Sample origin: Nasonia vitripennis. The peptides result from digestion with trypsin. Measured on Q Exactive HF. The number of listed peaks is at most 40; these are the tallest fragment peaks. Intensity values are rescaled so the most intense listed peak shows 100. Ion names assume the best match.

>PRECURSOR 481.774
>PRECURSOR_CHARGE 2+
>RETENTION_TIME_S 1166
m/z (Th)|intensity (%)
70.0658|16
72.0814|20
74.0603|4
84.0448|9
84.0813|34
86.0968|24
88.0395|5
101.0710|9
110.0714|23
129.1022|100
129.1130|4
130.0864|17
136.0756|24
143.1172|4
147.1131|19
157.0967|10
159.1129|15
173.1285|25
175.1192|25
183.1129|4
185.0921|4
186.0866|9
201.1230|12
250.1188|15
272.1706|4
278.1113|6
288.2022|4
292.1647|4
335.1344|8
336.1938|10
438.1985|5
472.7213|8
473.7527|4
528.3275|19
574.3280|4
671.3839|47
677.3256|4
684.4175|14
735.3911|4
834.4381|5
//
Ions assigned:
* 175.1192 = y1
* 574.3280 = y5
* 671.3839 = y6
* 336.1938 = y6^2+
* 834.4381 = y7
* 292.1647 = b2
* 70.0658 = imm. P
* 74.0603 = imm. T
* 84.0813 = imm. K-NH3
* 86.0968 = imm. L/I
* 129.1130 = imm. R
* 136.0756 = imm. Y
Peptide matches:
- KYPTLANR [near certain]
PTMs: none
Matched intensity: 34%
Bonds covered: 4 of 7
Precursor neutral mass: 961.533 Da